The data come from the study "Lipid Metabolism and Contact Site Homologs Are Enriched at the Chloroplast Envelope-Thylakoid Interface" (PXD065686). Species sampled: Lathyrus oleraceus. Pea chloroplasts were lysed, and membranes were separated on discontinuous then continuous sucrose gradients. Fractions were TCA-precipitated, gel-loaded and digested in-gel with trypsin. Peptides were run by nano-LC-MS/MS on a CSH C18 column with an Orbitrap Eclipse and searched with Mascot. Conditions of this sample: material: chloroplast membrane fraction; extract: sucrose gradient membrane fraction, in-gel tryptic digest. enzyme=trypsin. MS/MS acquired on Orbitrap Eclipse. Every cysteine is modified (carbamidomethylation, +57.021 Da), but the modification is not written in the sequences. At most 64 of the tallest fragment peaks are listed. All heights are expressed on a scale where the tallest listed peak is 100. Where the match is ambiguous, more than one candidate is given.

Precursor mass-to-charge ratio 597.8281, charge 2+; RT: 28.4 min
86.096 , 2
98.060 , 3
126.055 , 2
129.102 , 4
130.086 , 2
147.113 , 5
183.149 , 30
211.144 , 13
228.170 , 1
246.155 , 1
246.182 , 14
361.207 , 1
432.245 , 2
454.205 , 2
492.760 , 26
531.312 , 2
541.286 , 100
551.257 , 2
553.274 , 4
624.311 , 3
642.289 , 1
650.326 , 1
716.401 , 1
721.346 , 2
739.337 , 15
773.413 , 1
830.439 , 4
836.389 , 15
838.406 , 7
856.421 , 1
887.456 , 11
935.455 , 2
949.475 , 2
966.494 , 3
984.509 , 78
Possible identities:
  LPPGGGGQVADVK (99%)
Theoretical neutral mass: 1193.6404 Da; Explained intensity: 84%; Backbone bonds with an ion: 11 of 12; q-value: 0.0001; Protein match: ABC transporter B member 25 (KIW84_021583, A0A9D4Y885); Organism: Pisum sativum
Matched peaks: Imm-L/I at 86.096, y1-18 at 129.102, y1-17 at 130.086, y1 at 147.113, a2 at 183.149, b2 at 211.144, y2-18 at 228.170, y2 at 246.182, y3 at 361.207, y4 at 432.245, int PGGGGQ at 454.205, y11^2 at 492.760, y5 at 531.312, y12^2 at 541.286, y7 at 716.401, y8 at 773.413, y9 at 830.439, y10 at 887.456, b11 at 949.475, y11-18 at 966.494, y11 at 984.509